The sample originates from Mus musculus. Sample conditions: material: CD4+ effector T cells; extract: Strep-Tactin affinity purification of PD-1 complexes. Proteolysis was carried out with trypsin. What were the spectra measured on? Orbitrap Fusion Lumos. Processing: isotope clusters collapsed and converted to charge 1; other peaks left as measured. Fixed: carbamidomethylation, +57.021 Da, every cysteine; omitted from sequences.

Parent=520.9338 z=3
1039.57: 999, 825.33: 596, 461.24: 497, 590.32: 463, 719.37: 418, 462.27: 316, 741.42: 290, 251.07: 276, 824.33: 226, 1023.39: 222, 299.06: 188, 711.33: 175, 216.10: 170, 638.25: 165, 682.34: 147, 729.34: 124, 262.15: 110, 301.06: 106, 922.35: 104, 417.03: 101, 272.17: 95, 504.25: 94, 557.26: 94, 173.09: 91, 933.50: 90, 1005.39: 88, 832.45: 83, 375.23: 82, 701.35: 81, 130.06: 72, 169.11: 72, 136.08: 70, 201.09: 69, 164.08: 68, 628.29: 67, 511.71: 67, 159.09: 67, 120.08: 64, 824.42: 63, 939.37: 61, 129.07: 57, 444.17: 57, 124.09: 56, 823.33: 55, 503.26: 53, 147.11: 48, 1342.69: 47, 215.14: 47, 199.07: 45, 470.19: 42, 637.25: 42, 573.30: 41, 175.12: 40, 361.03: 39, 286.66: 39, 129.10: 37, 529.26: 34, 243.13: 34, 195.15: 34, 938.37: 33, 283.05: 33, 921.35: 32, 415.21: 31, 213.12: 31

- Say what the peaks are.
  175.12 y1, 262.15 y2, 375.23 y3, 462.27 y4, 590.32 y5, 719.37 y6, 832.45 y7, 933.50 y8, 201.09 b2, 444.17 b4, 557.26 b5, 628.29 b6, 729.34 b7, 573.30 y5-NH3, 286.66 y5-H2O++, 701.35 y6-H2O, 1342.69 y12-H2O, 711.33 b7-H2O, 824.42 b8-H2O, 173.09 a2, 529.26 a5

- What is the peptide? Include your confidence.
  AEQDIATLEQSISR (confidence 0.99)